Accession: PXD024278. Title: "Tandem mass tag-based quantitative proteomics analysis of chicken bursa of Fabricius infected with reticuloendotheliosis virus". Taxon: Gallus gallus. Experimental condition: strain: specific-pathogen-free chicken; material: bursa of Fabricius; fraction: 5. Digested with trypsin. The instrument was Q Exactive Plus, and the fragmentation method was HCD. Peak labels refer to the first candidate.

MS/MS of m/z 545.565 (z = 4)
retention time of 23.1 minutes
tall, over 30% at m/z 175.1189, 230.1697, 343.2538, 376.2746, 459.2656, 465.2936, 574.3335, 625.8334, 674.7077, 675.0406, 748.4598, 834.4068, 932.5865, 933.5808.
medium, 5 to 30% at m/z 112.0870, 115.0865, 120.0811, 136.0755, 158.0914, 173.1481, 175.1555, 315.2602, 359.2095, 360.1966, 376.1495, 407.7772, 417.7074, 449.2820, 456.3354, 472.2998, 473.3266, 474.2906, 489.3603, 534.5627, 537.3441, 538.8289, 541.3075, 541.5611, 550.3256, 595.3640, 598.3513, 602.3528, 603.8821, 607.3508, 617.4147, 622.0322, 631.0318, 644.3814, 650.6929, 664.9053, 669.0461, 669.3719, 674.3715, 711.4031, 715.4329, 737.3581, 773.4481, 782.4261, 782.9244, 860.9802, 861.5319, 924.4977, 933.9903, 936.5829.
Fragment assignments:
112.0870,imm. R-NH3
120.0811,imm. F
136.0755,imm. Y
158.0914,y1-NH3
175.1189,y1
230.1697,intact tag
360.1966,y3
376.1495,int(PYD)
407.7772,b3(2+)
417.7074,y7(2+)
449.2820,b7(3+)
459.2656,y4
465.2936,b4(2+)
538.8289,b5(2+)
541.3075,prec-NH3(4+)
541.5611,prec-NH3(4+) iso1
574.3335,b10(3+)
595.3640,b6(2+)
607.3508,b11(3+)
625.8334,y10(2+)
631.0318,b12(3+)
664.9053,b7-NH3(2+)
669.0461,b13(3+)
737.3581,y6
834.4068,y7
860.9802,b10(2+)
Match: [TMT6plex]-NK[TMT6plex]LDFIRPYDVANR (prob. 99%)
Modifications: a TMT 6/10/11-plex tag on the N-terminus and a TMT 6/10/11-plex tag on K2 | Molecular formula: C93[13C]8H161N25[15N]2O26 | Theoretical neutral mass: 2178.2315 Da | Intensity explained: 50% | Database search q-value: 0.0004 | From protein: Proteasome subunit beta (cpsmb7, Q7ZT63) | Protein positions: 224-237 | Order taken from the database: N1-L3, Y9-D10